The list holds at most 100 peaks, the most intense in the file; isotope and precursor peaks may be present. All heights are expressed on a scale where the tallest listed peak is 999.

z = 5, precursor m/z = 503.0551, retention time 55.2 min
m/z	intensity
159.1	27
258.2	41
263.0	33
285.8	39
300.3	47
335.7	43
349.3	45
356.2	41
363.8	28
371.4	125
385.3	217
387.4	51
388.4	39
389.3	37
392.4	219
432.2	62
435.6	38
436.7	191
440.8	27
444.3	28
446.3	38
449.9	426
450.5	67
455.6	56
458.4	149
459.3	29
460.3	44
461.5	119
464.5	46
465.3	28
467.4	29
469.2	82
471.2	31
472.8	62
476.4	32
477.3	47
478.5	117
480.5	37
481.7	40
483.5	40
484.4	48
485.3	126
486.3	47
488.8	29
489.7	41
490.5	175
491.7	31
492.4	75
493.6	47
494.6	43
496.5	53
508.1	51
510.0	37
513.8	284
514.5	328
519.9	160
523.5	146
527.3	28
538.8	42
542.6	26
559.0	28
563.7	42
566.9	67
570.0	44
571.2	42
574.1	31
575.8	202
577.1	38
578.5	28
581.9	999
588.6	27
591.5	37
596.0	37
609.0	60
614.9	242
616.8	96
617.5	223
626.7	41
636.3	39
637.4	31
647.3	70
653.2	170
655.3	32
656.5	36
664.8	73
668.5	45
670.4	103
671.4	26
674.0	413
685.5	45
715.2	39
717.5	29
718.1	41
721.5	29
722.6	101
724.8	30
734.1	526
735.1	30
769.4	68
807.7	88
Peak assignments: y8(2+) = 392.4; y9(2+) +D = 449.9; y10(2+) +F = 523.5; y14(3+) = 519.9; y15(3+) +W = 581.9; b4 = 458.4; b6 +PD = 670.4; b7 +V = 769.4; b8(2+) +W = 478.5; b12(2+) = 734.1; b13(2+) +F = 807.7; b7(2+) or y3-NH3 = 385.3; y17(3+) or b6-NH3 = 653.2; immonium W = 159.1; b4 13C = 459.3; b6 13C = 671.4
Peptide call: SKEIPDVWQHDMFDGGVAPVKR
Probability: 0.99
Modified residues: none
Formula: C112H171N31O33S
Intensity explained: 38%
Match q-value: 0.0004
Observed mass: 2510.239 Da
Order not fixed by the main ion series: S1-I4, P5-D6, Q9-M12, G15-R22

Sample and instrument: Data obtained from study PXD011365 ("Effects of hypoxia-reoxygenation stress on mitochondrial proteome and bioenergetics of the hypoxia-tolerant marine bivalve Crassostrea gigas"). The origin of the sample is Magallana gigas. The protease used was trypsin. Frag. method: CID. Low-resolution MS/MS; allow 0.5 m/z on fragment masses.